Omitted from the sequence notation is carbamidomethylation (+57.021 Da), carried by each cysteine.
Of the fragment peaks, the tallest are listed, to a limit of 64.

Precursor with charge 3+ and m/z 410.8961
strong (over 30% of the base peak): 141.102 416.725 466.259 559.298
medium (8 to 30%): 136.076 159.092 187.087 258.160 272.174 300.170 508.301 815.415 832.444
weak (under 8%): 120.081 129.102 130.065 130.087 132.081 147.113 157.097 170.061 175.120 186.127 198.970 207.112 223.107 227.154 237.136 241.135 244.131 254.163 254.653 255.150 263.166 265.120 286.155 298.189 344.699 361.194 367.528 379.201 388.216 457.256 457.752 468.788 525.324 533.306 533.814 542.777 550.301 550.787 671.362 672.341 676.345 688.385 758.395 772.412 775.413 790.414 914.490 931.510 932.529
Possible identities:
1. IWVGSYPRPR, 99%
Modified residues: none
Formula: C58H87N17O13
Precursor error: -0.4 ppm
Explained intensity: 75%
Labelled peaks:
466.259 → y8^2+
559.298 → y9^2+
416.725 → y7^2+
159.092 → imm(W)
272.174 → y2
136.076 → imm(Y)
815.415 → y7-17
258.160 → internal WV-28
832.444 → y7
508.301 → y4-17
300.170 → b2
525.324 → y4
263.166 → y4^2+
175.120 → y1
550.787 → y9-17^2+
129.102 → internal VG-28
157.097 → internal VG
758.395 → y6-17
931.510 → y8
775.413 → y6
344.699 → y5^2+
388.216 → y6^2+
255.150 → y2-17
671.362 → y5-17
244.131 → internal VGS
254.653 → y4-17^2+
457.256 → y8-18^2+
457.752 → y8-17^2+
286.155 → internal WV
914.490 → y8-17
379.201 → y6-18^2+
550.301 → y9-18^2+
688.385 → y5
254.163 → y2-18

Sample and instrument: Proteins were subjected to digestion with trypsin. The measurements were made on Q Exactive HF.